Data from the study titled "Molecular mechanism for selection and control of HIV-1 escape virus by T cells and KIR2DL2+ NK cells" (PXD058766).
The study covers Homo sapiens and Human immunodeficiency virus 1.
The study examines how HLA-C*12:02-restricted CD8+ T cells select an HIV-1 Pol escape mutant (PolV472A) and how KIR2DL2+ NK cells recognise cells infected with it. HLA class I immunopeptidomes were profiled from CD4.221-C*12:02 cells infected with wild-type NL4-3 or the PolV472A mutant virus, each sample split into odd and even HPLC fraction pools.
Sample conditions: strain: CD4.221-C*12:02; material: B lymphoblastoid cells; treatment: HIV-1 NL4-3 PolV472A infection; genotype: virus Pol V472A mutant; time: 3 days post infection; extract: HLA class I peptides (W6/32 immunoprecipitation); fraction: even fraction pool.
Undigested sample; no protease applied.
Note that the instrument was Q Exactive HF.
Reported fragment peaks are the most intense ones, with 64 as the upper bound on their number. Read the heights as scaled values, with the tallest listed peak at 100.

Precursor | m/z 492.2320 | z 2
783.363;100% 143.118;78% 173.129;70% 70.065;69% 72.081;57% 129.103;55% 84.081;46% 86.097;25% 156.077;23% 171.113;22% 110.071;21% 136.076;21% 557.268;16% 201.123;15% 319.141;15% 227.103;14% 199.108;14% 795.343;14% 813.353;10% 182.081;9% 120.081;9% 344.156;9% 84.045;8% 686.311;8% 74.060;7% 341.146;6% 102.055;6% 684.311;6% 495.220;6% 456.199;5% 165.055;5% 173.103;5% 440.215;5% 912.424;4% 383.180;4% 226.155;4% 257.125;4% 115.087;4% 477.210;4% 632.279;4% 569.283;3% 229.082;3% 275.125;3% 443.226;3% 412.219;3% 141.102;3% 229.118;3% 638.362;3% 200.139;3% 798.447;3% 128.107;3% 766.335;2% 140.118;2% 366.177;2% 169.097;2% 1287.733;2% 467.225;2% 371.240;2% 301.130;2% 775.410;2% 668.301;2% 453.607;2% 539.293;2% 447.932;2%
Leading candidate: AVEDLHHY 99%
Molecular formula: C44H62N12O14
Mass error: -1.4 ppm
Backbone bonds with an ion: 7 of 7
Source protein: Phosphatidylserine decarboxylase proenzyme, mitochondrial (PISD, Q9UG56)
Residues: 155-162
Species: Homo sapiens
Neutral mass: 982.449 Da
Order not fixed by the main ion series: none
Matched peaks:
72.081,imm V
84.045,imm E-H2O
86.097,imm L/I
102.055,imm E
110.071,imm H
136.076,imm Y
143.118,a(2)+
171.113,b(2)+
182.081,y(1)+
301.130,y(2)-H2O+
319.141,y(2)+
366.177,int DLH
456.199,y(3)+
495.220,int EDLH
569.283,y(4)+
684.311,y(5)+
795.343,y(6)-H2O+
813.353,y(6)+
912.424,y(7)+